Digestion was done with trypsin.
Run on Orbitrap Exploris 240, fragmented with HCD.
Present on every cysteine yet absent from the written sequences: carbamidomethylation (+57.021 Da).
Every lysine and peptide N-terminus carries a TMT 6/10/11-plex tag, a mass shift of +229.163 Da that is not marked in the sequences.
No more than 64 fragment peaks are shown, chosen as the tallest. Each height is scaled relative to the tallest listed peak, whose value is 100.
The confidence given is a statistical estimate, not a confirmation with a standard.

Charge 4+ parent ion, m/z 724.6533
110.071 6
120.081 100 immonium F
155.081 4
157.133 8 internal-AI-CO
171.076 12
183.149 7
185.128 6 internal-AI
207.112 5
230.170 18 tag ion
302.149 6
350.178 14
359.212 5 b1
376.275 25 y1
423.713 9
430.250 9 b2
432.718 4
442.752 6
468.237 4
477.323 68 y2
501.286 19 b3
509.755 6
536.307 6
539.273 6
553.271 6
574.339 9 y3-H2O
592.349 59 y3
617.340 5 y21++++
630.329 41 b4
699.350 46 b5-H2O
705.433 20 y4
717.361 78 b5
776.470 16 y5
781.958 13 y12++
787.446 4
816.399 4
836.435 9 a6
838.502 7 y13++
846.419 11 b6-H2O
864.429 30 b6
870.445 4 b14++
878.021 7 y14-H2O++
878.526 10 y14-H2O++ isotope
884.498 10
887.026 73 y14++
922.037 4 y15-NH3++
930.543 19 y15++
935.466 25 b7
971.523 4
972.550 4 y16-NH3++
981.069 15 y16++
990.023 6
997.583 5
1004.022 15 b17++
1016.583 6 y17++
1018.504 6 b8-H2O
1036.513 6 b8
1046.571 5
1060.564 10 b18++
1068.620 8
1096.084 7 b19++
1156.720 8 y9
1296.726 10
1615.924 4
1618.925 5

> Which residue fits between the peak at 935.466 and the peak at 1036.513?
The residue matching the gap of 101.047 is threonine (T), residue mass 101.048.

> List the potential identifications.
EAAESFATSPLSYRPVAIALDTK
Reliability: 99%